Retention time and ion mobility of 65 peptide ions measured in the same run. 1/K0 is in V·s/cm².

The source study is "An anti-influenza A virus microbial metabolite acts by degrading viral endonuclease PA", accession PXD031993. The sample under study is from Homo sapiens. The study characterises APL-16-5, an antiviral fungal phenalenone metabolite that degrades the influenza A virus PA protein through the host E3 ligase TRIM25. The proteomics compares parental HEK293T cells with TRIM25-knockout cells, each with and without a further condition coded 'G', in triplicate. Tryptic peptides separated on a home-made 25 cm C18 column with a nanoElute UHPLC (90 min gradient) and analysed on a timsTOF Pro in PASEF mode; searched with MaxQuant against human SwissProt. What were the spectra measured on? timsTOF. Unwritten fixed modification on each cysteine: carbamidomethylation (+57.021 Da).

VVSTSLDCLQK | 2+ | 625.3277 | 29.2 min | 0.938
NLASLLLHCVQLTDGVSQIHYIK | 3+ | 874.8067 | 79.2 min | 1.128
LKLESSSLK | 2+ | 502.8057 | 16.7 min | 0.884
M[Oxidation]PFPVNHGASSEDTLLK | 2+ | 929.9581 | 35.3 min | 1.123
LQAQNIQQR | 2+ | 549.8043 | 9.7 min | 0.884
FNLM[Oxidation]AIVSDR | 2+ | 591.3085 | 56.9 min | 0.920
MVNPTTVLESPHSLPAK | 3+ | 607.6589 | 47.5 min | 0.946
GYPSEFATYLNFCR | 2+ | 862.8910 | 70.5 min | 1.074
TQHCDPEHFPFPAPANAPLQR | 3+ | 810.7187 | 45.7 min | 0.947
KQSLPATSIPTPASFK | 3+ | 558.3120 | 44.0 min | 0.764
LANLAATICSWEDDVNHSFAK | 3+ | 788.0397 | 80.8 min | 0.968
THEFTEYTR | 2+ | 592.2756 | 13.1 min | 0.938
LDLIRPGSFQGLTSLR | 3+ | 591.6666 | 66.4 min | 0.839
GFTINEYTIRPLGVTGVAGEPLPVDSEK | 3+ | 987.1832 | 72.8 min | 1.047
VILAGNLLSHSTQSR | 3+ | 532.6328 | 40.7 min | 0.838
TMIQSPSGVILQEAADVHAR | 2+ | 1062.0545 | 56.7 min | 1.280
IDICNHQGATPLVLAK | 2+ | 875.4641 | 42.2 min | 1.158
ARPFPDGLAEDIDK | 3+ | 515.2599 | 42.9 min | 0.764
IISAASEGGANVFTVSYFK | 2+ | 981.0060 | 67.5 min | 1.188
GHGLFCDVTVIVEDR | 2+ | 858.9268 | 61.8 min | 1.084
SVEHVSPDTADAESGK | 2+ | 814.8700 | 9.5 min | 1.053
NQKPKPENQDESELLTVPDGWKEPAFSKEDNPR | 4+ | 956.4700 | 45.5 min | 1.123
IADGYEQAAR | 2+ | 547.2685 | 12.2 min | 0.852
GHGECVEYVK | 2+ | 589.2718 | 9.3 min | 0.915
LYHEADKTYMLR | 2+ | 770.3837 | 20.3 min | 1.087
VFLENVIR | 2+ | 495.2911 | 51.5 min | 0.875
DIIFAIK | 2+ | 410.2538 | 57.2 min | 0.757
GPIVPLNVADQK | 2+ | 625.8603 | 43.9 min | 0.949
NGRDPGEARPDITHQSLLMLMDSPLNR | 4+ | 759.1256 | 70.1 min | 0.941
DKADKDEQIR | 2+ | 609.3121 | 6.5 min | 0.923
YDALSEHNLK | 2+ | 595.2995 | 16.7 min | 0.945
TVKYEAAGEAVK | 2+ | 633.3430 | 11.1 min | 0.966
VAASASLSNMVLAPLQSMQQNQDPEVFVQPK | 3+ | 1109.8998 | 83.6 min | 1.103
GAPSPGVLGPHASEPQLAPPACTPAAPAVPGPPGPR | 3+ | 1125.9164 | 54.6 min | 1.104
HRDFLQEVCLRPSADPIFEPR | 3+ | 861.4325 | 56.8 min | 1.011
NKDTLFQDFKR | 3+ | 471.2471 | 27.5 min | 0.795
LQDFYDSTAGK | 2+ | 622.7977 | 27.0 min | 0.930
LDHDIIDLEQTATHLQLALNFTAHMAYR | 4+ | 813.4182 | 84.9 min | 1.048
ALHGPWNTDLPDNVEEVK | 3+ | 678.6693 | 51.1 min | 0.918
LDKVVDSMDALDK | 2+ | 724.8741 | 34.7 min | 1.032
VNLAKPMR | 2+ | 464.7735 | 12.2 min | 0.836
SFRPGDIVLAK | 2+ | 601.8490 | 38.0 min | 0.937
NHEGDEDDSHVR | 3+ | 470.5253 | 6.2 min | 0.778
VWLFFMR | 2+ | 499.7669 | 81.9 min | 0.845
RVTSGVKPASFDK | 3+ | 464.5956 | 9.2 min | 0.820
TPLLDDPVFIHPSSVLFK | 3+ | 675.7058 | 78.5 min | 0.952
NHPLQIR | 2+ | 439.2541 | 9.7 min | 0.818
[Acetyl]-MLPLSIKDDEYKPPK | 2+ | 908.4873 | 56.8 min | 1.176
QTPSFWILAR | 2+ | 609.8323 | 70.2 min | 0.901
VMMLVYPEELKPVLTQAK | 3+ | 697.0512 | 71.4 min | 0.965
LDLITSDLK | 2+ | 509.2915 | 60.5 min | 0.845
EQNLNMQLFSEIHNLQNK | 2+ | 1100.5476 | 64.8 min | 1.316
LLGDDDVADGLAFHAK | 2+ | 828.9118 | 50.5 min | 1.109
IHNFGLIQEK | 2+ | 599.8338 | 30.0 min | 0.937
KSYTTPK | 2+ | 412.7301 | 6.5 min | 0.804
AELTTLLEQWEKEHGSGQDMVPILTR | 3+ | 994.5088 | 80.1 min | 1.125
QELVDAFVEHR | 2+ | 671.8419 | 41.9 min | 1.001
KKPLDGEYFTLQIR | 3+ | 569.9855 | 45.9 min | 0.848
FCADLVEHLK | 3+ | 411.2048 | 40.0 min | 0.763
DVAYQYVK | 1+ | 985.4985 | 24.0 min | 1.197
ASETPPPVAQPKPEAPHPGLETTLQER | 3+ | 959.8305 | 34.1 min | 1.088
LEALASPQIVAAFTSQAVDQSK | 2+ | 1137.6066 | 79.5 min | 1.297
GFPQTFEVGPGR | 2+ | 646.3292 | 47.7 min | 0.929
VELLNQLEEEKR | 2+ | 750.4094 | 39.1 min | 1.044
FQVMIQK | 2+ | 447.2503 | 32.6 min | 0.792